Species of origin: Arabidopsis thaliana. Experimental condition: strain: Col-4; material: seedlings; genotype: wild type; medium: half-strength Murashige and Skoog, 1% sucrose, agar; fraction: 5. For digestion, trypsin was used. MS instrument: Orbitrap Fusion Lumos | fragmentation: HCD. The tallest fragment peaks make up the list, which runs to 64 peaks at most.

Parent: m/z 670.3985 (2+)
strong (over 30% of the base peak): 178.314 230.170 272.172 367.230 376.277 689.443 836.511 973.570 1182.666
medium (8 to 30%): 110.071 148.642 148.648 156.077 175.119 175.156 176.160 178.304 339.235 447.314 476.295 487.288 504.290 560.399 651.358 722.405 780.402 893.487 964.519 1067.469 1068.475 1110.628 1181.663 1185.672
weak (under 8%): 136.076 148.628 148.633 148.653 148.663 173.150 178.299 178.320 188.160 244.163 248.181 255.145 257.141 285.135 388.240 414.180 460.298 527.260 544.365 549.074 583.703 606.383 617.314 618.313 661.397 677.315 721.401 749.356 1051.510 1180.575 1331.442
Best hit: (+229.16)-HHFELAK(+229.16)
Confidence: high
Mods: a TMT 6/10/11-plex tag on the N-terminus and a TMT 6/10/11-plex tag on K7
Monoisotopic mass: 1338.7814 Da
Precursor error: +0.8 ppm
Intensity explained: 53%
Organism: Arabidopsis thaliana
Stretches of unproven order: none
Peak annotations: 110.071 immonium H, 230.170 whole tag, 257.141 HF-CO internal, 285.135 HF internal, 339.235 a1, 367.230 b1, 376.277 y1, 414.180 HFE internal, 447.314 y2, 476.295 a2, 487.288 y6++, 504.290 b2, 527.260 HFEL internal, 560.399 y3, 651.358 b3, 661.397 precursor-H2O++, 689.443 y4, 780.402 b4, 836.511 y5, 893.487 b5, 964.519 b6, 973.570 y6